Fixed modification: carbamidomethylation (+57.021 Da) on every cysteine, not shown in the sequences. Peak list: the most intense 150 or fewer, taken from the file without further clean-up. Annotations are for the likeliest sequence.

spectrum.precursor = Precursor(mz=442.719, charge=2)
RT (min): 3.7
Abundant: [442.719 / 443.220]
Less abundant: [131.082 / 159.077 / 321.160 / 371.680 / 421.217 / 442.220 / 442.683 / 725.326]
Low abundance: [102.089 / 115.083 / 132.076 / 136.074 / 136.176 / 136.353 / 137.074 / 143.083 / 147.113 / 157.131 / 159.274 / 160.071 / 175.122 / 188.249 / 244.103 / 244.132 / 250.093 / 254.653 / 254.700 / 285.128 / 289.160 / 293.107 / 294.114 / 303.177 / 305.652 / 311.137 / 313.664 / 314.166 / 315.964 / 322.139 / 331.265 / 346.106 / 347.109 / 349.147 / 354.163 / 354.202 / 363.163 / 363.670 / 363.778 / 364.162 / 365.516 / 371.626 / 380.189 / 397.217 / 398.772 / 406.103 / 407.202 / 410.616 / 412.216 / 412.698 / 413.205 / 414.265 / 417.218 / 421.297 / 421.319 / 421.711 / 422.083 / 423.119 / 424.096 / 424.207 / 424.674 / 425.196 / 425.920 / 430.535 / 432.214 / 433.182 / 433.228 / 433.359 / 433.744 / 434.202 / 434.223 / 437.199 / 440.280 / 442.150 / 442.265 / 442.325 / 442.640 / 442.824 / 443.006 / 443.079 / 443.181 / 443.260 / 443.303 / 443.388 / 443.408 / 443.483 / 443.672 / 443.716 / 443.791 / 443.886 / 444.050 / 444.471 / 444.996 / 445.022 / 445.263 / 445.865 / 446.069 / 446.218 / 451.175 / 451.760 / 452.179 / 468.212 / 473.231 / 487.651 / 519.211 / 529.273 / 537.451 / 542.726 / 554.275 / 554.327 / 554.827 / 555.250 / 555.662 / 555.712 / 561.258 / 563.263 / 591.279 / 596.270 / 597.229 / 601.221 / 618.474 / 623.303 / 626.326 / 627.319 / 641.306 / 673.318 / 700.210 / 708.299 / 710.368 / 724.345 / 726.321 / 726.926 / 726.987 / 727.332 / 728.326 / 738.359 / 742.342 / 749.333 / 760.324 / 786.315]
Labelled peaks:
y1	175.12
y2	289.16
y3	417.22
y4	554.28
y5	641.31
y5^2	321.16
y6	742.34
y6^2	371.68
b1	143.08
b2	244.13
b4	468.21
b5	596.27
y5-H2O	623.30
y6-H2O	724.35
y6-NH3	725.33
y6-NH3^2	363.16
p-NH3^2	434.20
p^2	442.72
Peptide call: [+43.0058]-VTSHQNR (75%)

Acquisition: The sample originates from Homo sapiens. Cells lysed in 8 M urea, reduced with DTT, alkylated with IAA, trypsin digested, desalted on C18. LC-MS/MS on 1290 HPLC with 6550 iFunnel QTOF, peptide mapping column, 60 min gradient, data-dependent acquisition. Experimental condition: strain: HepaRG; material: differentiated HepaRG cells; genotype: vector control. Digestion enzyme: trypsin. Tandem mass spectra were obtained on 6550 iFunnel Q-TOF LC/MS.